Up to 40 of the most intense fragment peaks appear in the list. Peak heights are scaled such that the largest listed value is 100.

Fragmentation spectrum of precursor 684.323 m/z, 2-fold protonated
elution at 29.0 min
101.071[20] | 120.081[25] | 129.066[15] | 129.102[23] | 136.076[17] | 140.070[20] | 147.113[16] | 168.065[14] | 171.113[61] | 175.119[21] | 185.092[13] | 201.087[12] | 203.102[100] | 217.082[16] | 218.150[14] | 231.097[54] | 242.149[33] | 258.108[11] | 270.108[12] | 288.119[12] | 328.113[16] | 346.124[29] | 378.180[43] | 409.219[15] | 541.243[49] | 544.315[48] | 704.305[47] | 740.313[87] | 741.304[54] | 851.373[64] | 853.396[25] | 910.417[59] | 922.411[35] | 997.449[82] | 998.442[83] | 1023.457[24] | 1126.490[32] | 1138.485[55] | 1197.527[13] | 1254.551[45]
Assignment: IGAQ(deam)SGLGC(cam)NSFR
Est. probability: 0.98
Calculated monoisotopic mass: 1366.6299 Da
Backbone bonds with an ion: 9 of 12
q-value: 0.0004
Protein match: Natriuretic peptides A (NPPA, P01160)
Species: Homo sapiens
Peak assignments: imm. F = 120.081 | b(2) = 171.113 | y(1) = 175.119 | b(3) = 242.149 | int(GAQ(deam)) = 258.108 | int(AQ(deam)S-H2O) = 270.108 | int(AQ(deam)S) = 288.119 | y(3) = 409.219 | y(6) = 740.313 | y(7) = 853.396 | y(8) = 910.417 | y(9) = 997.449 | y(10) = 1126.490 | y(11) = 1197.527 | y(12) = 1254.551

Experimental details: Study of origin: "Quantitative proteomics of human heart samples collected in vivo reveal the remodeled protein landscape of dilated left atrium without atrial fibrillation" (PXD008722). Species of origin: Homo sapiens. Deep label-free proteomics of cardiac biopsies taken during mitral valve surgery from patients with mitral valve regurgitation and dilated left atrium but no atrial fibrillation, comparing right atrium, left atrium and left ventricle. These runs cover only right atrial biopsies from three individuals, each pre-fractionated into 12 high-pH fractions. Recorded for this sample: material: right atrium biopsy; clinical group: mitral valve regurgitation; fraction: 9. Digested with trypsin. The instrument was Q Exactive, and the fragmentation method was HCD.